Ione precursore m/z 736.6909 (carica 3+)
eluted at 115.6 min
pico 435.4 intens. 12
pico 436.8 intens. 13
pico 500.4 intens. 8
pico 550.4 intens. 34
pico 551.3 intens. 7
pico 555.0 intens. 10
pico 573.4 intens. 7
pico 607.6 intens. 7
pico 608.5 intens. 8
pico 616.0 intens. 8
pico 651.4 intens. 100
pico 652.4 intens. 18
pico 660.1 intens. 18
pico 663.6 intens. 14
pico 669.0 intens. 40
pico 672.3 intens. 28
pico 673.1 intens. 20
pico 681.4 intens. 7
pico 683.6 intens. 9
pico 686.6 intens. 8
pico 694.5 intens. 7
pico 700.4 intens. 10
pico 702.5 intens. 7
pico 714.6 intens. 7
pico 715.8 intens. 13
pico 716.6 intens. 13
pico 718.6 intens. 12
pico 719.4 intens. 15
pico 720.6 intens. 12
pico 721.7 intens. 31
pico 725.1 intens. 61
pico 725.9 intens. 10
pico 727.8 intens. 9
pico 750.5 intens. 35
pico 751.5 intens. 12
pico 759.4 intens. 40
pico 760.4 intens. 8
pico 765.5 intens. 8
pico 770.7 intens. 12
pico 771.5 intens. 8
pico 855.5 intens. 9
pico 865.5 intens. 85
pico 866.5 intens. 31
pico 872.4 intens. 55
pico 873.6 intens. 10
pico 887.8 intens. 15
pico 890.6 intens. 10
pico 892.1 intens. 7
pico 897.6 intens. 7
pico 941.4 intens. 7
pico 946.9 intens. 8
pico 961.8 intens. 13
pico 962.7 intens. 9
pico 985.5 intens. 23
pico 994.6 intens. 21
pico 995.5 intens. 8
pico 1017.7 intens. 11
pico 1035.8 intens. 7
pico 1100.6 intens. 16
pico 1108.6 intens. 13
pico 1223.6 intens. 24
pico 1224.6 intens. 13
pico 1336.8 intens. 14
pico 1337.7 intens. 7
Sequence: ADKGQC(+57.02)VILDNEDVTDFLR
Reliability: 99%
Modified residues: carbamidomethylation on C6
Calculated monoisotopic mass: 2207.0528 Da
Error: -0.9 ppm
Explained intensity: 69%
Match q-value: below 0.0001
From protein: Cytidylate kinase (cmk, A6QH26)
Neutral mass: 2207.051 Da
Order not fixed by the main ion series: A1-Q5, C6-V7, F17-L18
Peak identities: 435.4 y3 | 550.4 y4 | 651.4 y5 | 750.5 y6 | 865.5 y7 | 994.6 y8 | 1108.6 y9 | 555.0 y9++ | 1223.6 y10 | 1336.8 y11 | 669.0 y11++ | 725.1 y12++ | 500.4 b5 | 759.4 b7 | 872.4 b8 | 436.8 b8++ | 985.5 b9 | 1100.6 b10 | 672.3 b12++ | 887.8 b16++ | 1017.7 b18++ | 663.6 b12-H2O++ | 551.3 y4 13C | 652.4 y5 13C | 751.5 y6 13C | 760.4 b7 13C | 866.5 y7 13C | 873.6 b8 13C | 995.5 y8 13C | 1224.6 y10 13C | 1337.7 y11 13C

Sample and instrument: The origin of the sample is Staphylococcus aureus subsp. aureus str. Newman. The proteins underwent trypsin digestion. Ions fragmented via CID. Fragment masses are of low resolution, good to about 0.5 m/z.